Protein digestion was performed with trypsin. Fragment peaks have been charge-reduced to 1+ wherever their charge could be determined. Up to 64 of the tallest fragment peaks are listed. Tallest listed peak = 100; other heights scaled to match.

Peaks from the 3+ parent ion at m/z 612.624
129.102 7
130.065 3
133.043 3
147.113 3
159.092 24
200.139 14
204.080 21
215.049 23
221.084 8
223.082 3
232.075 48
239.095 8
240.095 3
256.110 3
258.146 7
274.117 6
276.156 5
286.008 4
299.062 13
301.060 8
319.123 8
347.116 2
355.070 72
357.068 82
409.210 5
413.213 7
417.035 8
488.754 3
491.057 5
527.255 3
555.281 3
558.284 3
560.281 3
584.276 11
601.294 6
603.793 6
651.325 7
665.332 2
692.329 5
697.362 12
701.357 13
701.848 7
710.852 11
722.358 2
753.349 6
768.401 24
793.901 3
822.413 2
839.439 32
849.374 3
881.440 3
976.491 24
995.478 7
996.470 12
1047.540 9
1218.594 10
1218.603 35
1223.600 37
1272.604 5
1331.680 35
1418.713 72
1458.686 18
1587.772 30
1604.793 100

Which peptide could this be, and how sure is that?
{"AC(cam)WSLGNAHAALGNHEK": "99%"}

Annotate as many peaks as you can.
m/z 1604.793: y(15)
m/z 1418.713: y(14)
m/z 232.075: b(2)
m/z 1331.680: y(13)
m/z 839.439: y(8)
m/z 1587.772: y(15)-NH3
m/z 159.092: imm W
m/z 976.491: y(9)
m/z 768.401: y(7)
m/z 204.080: a(2)
m/z 701.357: y(14)-NH3^2+
m/z 697.362: y(6)
m/z 584.276: y(5)
m/z 1218.594: y(12)
m/z 1047.540: y(10)
m/z 319.123: internal C(cam)W-CO
m/z 413.213: y(3)
m/z 129.102: y(1)-H2O
m/z 258.146: y(2)-H2O
m/z 601.294: y(12)-NH3^2+
m/z 274.117: internal WS
m/z 276.156: y(2)
m/z 147.113: y(1)
m/z 488.754: y(9)^2+
m/z 256.110: internal WS-H2O
m/z 133.043: imm C(cam)
m/z 527.255: y(4)
m/z 793.901: y(15)-H2O^2+
m/z 822.413: y(8)-NH3
m/z 347.116: internal C(cam)W

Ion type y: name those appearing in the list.
y1, y2, y3, y4, y5, y6, y7, y8, y9, y10, y12, y13, y14 and y15.

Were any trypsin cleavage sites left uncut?
There are none.

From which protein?
G-protein-signaling modulator 2 (LOC118268803, A0A2H1WJV0, Spodoptera frugiperda), residues 323 to 339; number of other genes with the same peptide: 1.